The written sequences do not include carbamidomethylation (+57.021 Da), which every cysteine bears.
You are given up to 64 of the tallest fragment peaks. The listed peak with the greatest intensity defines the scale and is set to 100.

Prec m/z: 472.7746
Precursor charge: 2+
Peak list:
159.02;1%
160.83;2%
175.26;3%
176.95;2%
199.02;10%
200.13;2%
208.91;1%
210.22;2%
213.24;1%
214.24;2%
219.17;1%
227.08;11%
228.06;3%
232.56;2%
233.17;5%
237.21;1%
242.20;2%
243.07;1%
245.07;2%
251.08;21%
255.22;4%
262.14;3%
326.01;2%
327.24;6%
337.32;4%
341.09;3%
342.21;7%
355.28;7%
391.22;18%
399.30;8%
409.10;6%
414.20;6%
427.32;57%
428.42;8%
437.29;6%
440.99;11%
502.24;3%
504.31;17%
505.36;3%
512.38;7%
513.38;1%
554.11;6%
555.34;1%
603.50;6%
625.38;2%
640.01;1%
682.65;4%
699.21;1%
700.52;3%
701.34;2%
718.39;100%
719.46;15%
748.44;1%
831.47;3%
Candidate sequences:
1. IIDVLSER (99%)
Modifications: none
Chemical formula: C41H73N11O14
Monoisotopic mass: 943.5338 Da
Precursor mass error: +0.8 ppm
Share of listed intensity explained: 51%
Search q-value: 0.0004
From protein: Uracil-DNA glycosylase (ung, P39615)
Residues the ladder does not order: S6-E7
Fragment matches: 175.26 (y1), 199.02 (a2), 227.08 (b2), 342.21 (b3), 391.22 (y3), 440.99 (b4), 504.31 (y4), 505.36 (y4 13C), 603.50 (y5), 700.52 (y6-H2O), 718.39 (y6), 719.46 (y6 13C), 831.47 (y7)

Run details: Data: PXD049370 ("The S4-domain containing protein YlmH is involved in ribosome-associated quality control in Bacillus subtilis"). Sample source (organism): Bacillus subtilis subsp. subtilis str. 168. Protease: trypsin. Instrument: Q Exactive Plus. Fragment masses are of low resolution, good to about 0.5 m/z.